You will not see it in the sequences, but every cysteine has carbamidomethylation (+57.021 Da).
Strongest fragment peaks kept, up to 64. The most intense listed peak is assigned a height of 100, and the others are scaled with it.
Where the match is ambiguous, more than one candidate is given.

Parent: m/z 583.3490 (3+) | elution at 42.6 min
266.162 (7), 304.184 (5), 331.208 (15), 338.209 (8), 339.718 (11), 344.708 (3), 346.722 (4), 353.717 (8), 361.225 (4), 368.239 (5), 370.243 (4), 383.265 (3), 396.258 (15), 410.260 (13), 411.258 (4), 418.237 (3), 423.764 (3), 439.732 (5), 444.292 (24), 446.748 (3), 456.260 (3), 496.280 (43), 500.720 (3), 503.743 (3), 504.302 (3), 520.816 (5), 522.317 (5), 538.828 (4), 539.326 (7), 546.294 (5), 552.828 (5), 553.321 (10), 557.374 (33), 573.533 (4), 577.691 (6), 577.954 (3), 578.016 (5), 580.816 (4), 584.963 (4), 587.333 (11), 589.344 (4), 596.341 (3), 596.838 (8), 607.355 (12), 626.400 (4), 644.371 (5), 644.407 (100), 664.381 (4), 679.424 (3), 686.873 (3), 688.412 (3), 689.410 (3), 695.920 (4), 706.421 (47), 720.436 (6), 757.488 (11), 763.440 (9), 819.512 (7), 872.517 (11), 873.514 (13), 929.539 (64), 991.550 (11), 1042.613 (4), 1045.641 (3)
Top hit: HKLLDVIGDLSLIGVR
Probability correct: 99%
Modified residues: none
Molecular formula: C79H138N22O22
Calculated mass: 1747.0356 Da
Explained intensity: 71%
Bond coverage: 10 of 15
Neutral mass: 1747.025 Da
Interpreted peaks: {"331.208": "y3", "444.292": "y4", "557.374": "y5", "644.407": "y6", "757.488": "y7", "872.517": "y8", "929.539": "y9", "1042.613": "y10", "266.162": "b2", "607.355": "b5", "304.184": "b5^2+", "706.421": "b6", "353.717": "b6^2+", "819.512": "b7", "410.260": "b7^2+", "991.550": "b9", "496.280": "b9^2+", "552.828": "b10^2+", "596.341": "b11^2+", "626.400": "y6-H2O", "370.243": "y7-H2O^2+", "589.344": "b5-H2O", "688.412": "b6-H2O", "689.410": "b6-NH3", "344.708": "b6-H2O^2+", "587.333": "b11-H2O^2+", "644.371": "b12-NH3^2+", "383.265": "int(LIGV)"}

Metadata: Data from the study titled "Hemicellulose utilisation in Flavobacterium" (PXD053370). Sample organism: Flavobacterium sp. F52. The sample: strain: DSM2064 (UW101); material: whole cells; medium: minimal A medium with glucose. Enzyme: trypsin. Spectrometer: Orbitrap Fusion.